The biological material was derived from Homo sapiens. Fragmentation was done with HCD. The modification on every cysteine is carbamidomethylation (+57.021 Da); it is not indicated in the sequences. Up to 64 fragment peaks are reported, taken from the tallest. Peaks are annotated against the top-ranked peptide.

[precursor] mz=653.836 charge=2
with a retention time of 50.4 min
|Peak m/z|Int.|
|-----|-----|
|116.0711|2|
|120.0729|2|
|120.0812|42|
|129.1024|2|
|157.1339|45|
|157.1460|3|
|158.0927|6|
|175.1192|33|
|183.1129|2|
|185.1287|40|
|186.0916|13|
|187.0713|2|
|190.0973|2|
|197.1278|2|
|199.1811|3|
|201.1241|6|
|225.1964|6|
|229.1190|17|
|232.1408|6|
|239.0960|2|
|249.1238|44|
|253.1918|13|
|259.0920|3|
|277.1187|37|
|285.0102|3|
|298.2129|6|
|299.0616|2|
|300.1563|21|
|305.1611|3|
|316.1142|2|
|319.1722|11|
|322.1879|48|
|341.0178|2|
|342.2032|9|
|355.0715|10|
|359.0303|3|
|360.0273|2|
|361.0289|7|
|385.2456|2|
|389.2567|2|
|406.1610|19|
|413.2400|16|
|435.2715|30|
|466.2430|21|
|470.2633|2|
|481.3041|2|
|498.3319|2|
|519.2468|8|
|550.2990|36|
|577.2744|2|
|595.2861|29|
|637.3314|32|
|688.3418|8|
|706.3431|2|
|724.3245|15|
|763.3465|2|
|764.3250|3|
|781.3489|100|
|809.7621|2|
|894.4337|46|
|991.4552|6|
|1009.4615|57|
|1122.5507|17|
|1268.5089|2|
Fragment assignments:
120.0812: imm F
157.1339: a2
158.0927: y1-NH3
175.1192: y1
185.1287: b2
187.0713: GE internal
201.1241: ID-CO internal
229.1190: ID internal
232.1408: y2
249.1238: EF-CO internal
259.0920: EE internal
277.1187: EF internal
298.2129: b3
300.1563: LGE internal
316.1142: GEE internal
319.1722: y3
342.2032: LID internal
385.2456: a4
406.1610: EEF internal
413.2400: b4
466.2430: y4
577.2744: y5-H2O
595.2861: y5
724.3245: y6
764.3250: y7-NH3
781.3489: y7
894.4337: y8
991.4552: y9-H2O
1009.4615: y9
1122.5507: y10
Potential peptides:
1. ALIDLGEEFSGR (very high, 99%)
Formula: C57H91N15O20; Intensity explained: 72%; Cleavages seen: 10 of 11; Order taken from the database: A1-L2